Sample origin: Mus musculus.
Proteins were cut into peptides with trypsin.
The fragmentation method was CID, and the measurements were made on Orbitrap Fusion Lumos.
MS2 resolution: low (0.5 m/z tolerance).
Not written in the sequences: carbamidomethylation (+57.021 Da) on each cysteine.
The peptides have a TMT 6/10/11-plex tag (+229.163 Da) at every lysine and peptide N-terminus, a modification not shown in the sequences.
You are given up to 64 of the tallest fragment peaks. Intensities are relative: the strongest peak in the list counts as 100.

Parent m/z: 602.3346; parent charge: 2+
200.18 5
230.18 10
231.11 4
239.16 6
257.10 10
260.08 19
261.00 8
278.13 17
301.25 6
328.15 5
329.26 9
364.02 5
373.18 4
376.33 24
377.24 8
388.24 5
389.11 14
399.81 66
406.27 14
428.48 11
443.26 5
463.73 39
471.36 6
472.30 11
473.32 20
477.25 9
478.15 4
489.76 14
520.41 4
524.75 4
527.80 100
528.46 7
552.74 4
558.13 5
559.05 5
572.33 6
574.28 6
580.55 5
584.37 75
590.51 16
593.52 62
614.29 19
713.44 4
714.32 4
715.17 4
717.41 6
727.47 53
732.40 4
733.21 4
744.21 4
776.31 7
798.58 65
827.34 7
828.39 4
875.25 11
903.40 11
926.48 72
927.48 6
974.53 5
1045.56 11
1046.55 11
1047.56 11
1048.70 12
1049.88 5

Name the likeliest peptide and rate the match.
  VVGELAQQM | firm, 99%

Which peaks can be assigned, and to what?
260.08: y2-H2O, 278.13: y2, 301.25: a1, 329.26: b1, 388.24: y3-H2O, 389.11: y3-NH3, 406.27: y3, 428.48: b2, 477.25: y4, 572.33: y5-H2O, 590.51: y5, 593.52: prec-H2O++, 614.29: b4, 727.47: b5, 776.31: y7, 798.58: b6, 875.25: y8, 926.48: b7, 927.48: b7 isotope

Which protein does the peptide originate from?
Succinate--CoA ligase [GDP-forming] subunit beta, mitochondrial (Suclg2, Q9Z2I8), residues 113 to 121.

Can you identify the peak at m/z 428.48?
m/z: 428.48 | Ion: b2 | Description: the first 2 residues (VV), charge 1+

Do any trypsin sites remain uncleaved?
None were missed.

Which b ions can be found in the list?
b1, b2, b4, b5, b6 and b7.